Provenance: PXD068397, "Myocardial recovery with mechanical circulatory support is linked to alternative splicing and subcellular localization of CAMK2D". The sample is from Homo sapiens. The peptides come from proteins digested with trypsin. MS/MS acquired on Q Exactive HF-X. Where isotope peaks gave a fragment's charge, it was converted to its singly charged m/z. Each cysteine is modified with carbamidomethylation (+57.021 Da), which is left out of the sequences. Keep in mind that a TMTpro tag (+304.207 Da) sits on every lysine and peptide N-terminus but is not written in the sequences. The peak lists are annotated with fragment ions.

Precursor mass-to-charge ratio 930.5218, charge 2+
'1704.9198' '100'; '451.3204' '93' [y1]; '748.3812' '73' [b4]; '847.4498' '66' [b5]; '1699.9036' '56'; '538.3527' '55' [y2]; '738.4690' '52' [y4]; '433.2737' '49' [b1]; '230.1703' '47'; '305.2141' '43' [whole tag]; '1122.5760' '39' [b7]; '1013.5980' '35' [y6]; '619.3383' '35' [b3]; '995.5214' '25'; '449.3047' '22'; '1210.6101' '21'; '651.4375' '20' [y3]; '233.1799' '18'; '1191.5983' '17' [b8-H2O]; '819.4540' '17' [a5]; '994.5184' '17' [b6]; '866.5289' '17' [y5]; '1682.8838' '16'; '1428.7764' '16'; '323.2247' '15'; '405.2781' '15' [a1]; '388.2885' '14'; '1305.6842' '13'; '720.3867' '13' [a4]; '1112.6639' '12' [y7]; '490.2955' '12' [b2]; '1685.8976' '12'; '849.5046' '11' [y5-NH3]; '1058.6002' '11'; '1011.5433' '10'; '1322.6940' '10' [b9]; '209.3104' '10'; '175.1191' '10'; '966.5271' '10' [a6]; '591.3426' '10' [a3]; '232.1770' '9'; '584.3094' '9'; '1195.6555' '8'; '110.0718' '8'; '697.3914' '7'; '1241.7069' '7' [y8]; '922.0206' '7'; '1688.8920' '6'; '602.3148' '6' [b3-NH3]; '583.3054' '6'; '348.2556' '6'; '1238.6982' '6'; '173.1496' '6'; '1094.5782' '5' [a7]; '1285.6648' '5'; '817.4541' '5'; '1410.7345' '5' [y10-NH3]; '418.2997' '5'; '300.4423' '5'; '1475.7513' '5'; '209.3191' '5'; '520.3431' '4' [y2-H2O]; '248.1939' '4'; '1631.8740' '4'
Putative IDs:
#1 QGEEVFQSLSK	0.99
PTMs: only the fixed ones | Monoisotopic mass: 1859.0286 Da | Error: +0.3 ppm | Explained intensity: 59% | Bonds covered: 10 of 10 | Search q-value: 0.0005 | From protein: Stalled ribosome sensor GCN1 (GCN1, Q92616) | Position in protein: 2624-2634 | Organism: Homo sapiens | Order not fixed by the main ion series: none